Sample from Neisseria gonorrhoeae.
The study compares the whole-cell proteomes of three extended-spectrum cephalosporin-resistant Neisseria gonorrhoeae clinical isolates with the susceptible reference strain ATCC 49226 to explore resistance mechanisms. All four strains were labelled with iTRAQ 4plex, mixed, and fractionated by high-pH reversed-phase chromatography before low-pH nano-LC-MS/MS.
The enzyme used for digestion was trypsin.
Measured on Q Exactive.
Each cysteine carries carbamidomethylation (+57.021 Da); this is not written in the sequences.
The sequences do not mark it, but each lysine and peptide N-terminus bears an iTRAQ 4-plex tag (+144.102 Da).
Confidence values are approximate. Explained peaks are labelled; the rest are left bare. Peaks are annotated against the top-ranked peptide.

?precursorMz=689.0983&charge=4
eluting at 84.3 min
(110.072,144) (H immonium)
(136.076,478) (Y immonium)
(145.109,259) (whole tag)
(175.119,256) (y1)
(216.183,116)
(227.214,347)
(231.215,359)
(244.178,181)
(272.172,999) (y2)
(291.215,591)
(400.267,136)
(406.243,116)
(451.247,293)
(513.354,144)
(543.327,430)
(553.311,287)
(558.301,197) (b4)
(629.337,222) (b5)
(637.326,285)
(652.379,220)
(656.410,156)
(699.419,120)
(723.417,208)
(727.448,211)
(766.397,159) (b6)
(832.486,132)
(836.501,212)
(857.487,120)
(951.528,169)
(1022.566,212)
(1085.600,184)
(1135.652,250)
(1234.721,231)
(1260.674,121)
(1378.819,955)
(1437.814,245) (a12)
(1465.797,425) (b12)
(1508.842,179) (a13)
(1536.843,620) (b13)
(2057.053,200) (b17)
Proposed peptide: GLENAHILRPGYAIEYDYFDPR
Reliability: 90%
Alternative assignments: nothing close
Molecular formula: C124[13C]3H185N32[15N]O36
Precursor error: -3.3 ppm
Bond coverage: 8 of 21
From protein: tRNA uridine 5-carboxymethylaminomethyl modification enzyme MnmG (mnmG, Q5F5Y0)
Protein positions: 333-354
Organism: Neisseria gonorrhoeae
Stretches of unproven order: G1-N4, I7-Y12, I14-D17, Y18-D20